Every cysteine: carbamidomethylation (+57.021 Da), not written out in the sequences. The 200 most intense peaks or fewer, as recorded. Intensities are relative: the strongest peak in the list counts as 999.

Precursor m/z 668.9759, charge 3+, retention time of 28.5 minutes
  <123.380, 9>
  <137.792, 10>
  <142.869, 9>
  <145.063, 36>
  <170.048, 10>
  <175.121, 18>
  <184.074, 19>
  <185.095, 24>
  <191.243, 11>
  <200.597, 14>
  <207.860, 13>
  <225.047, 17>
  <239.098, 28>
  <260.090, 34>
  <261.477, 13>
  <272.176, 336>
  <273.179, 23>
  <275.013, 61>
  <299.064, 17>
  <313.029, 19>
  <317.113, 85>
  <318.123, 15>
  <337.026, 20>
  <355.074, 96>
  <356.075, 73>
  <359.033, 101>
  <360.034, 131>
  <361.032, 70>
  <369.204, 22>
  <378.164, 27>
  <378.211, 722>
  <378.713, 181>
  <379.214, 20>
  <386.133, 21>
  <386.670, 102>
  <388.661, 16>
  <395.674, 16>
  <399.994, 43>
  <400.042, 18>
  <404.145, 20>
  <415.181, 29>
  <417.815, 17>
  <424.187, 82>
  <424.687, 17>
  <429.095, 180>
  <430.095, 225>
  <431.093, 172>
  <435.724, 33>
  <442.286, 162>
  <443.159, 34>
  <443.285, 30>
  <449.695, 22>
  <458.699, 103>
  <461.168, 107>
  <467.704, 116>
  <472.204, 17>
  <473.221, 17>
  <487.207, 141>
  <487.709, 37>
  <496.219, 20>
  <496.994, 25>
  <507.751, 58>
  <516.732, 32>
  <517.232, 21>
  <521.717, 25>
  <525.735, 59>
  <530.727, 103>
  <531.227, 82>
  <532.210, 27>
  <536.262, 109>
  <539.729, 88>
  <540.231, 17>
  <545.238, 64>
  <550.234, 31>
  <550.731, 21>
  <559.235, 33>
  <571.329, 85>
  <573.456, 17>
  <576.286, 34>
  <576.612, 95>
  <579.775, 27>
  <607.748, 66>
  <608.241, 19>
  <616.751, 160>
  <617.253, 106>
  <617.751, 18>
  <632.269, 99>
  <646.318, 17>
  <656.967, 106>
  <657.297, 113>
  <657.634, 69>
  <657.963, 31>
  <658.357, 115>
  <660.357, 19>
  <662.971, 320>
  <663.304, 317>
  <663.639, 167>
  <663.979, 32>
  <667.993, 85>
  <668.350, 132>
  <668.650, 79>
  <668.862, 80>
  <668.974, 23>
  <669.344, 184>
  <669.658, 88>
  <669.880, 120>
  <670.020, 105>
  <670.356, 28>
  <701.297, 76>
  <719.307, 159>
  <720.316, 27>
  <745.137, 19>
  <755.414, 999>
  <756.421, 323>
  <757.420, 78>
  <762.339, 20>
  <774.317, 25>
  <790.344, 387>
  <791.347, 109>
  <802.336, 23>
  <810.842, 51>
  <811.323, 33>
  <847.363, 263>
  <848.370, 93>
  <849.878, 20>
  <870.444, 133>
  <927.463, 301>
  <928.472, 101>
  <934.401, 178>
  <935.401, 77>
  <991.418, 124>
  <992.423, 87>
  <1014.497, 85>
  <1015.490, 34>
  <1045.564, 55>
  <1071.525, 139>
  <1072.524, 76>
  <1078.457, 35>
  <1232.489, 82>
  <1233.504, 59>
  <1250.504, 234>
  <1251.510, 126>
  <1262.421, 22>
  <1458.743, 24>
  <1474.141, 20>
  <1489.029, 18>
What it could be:
#1 [+43.0058]-GSRNSSSAGSGSGDPSEGLPR | near certain, 99%
Formula: C76H125N29O35; Theoretical neutral mass: 2003.8893 Da; Precursor mass error: +8.3 ppm; Intensity explained: 70%; Bond coverage: 16 of 20; Order not shown by the fragments: G1-S5
Fragment assignments: y1+ at 175.121, y2+ at 272.176, y4+ at 442.286, y5+ at 571.329, y6+ at 658.357, y7+ at 755.414, y7++ at 378.211, y8+ at 870.444, y8++ at 435.724, y9+ at 927.463, y10+ at 1014.497, y10++ at 507.751, y11+ at 1071.525, y11++ at 536.262, y12++ at 579.775, b5+ at 545.238, b6+ at 632.269, b7+ at 719.307, b8+ at 790.344, b8++ at 395.674, b9+ at 847.363, b9++ at 424.187, b10+ at 934.401, b10++ at 467.704, b11+ at 991.418, b11++ at 496.219, b12+ at 1078.457, b12++ at 539.729, b14+ at 1250.504, b18++ at 810.842, y7-H2O++ at 369.204, b7-H2O+ at 701.297, b8-H2O++ at 386.670, b9-H2O++ at 415.181, b10-H2O++ at 458.699, b11-H2O++ at 487.207, b12-H2O++ at 530.727, b13-H2O++ at 559.235, b14-H2O+ at 1232.489, b14-H2O++ at 616.751, b18-NH3++ at 802.336, precursor-H2O+++ at 662.971, precursor+++ at 668.974, internal GS at 145.063, internal PS at 185.095, internal SGD at 260.090, internal GSGD at 317.113, y2+ M+1 at 273.179, y7++ M+1 at 378.713, y7++ M+2 at 379.214, b9++ M+1 at 424.687, y4+ M+1 at 443.285, b11-H2O++ M+1 at 487.709, b12-H2O++ M+1 at 531.227, b12++ M+1 at 540.231, b14-H2O++ M+1 at 617.253, b14-H2O++ M+2 at 617.751, precursor-H2O+++ M+1 at 663.304, precursor-H2O+++ M+2 at 663.639, precursor-H2O+++ M+3 at 663.979, b7+ M+1 at 720.316, y7+ M+1 at 756.421, y7+ M+2 at 757.420, b8+ M+1 at 791.347, b9+ M+1 at 848.370, y9+ M+1 at 928.472, b10+ M+1 at 935.401, b11+ M+1 at 992.423, y11+ M+1 at 1072.524, b14+ M+1 at 1251.510

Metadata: The specimen is from Homo sapiens. The protease used was trypsin. The technique used to fragment the peptides was HCD.